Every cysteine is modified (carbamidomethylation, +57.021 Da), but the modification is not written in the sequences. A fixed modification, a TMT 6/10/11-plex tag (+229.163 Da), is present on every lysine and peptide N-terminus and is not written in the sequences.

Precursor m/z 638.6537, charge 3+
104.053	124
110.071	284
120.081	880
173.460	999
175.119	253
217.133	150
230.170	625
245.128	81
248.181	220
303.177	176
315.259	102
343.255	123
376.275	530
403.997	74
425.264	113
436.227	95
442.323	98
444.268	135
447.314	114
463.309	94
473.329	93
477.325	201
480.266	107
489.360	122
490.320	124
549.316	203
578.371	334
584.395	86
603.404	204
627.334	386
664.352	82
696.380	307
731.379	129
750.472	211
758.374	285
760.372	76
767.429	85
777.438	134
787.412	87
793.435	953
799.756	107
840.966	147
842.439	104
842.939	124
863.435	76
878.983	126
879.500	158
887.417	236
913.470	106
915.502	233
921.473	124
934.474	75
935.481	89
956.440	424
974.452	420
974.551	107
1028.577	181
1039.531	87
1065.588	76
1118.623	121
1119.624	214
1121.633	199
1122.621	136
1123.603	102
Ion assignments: 175.119 = y1, 436.227 = y3, 549.316 = y4, 696.380 = y5, 793.435 = y6, 480.266 = b2, 627.334 = b3, 758.374 = b4, 887.417 = b5, 974.452 = b6, 956.440 = b6-H2O, 104.053 = immonium M, 120.081 = immonium F, 230.170 = whole tag
Best hit: YSFMESFPFLFNR (confidence 99%)
Mods: only the fixed ones; Elemental formula: C90[13C]4H129N18[15N]O22S; Calculated mass: 1912.9385 Da; Share of listed intensity explained: 40%; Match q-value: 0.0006; Source protein: A-kinase anchor protein 14 (AKAP14, Q86UN6); Protein positions: 184-196

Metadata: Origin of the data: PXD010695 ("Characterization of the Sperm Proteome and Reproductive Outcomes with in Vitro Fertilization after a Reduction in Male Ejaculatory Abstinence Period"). Origin (species): Homo sapiens. Experimental condition: material: sperm from semen; clinical group: normal. Proteins were proteolysed with trypsin. Peptides were fragmented with HCD and the spectra were recorded on Orbitrap Fusion.